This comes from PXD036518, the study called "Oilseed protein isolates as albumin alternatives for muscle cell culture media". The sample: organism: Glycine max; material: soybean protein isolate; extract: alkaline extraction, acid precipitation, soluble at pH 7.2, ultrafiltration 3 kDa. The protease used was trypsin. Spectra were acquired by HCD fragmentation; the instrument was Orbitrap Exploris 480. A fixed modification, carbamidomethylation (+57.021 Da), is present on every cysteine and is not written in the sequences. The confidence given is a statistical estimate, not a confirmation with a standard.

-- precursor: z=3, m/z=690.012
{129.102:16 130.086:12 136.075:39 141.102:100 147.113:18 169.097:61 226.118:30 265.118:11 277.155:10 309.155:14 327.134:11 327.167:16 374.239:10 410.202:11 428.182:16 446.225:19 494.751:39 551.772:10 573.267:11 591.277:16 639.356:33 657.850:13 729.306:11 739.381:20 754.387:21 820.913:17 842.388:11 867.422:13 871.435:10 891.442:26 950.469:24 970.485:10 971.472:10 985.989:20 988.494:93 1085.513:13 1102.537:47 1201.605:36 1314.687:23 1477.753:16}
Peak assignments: 147.11 y1 +K | 374.24 y3 +NL | 639.36 y5 +HQ | 754.39 y6 +D | 891.44 y7 +H | 446.23 y7^2 | 988.49 y8 +P | 494.75 y8^2 | 1102.54 y9 +N | 551.77 y9^2 | 1201.61 y10 +V | 1314.69 y11 +L | 657.85 y11^2 | 1477.75 y12 +Y | 739.38 y12^2 | 820.91 y13^2 +Y | 871.44 y14^2 +T | 950.47 y16^2 +GT | 985.99 y17^2 +A | 169.10 b2 +PA | 226.12 b3 +G | 327.17 b4 +T | 591.28 b6 +TY | 867.42 b8 +YL | 129.10 y1-H2O | 130.09 y1-NH3 | 970.49 y8-H2O | 971.47 y8-NH3 | 1085.51 y9-NH3 | 309.16 b4-H2O | 410.20 b5-H2O | 573.27 b6-H2O | 141.10 a2 | 265.12 int. TY | 277.16 int. YL | 327.13 int. YY | 428.18 int. TYY | 729.31 int. PHDHQN | 136.08 imm(Y)
Possible peptides:
#1 PAGTTYYLVNPHDHQNLK | 99%
Mods: none; Molecular formula: C93H138N26O28; Bonds covered: 15 of 17; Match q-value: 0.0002; Measured neutral mass: 2067.014 Da; Peptide ends: one end was not made by the enzyme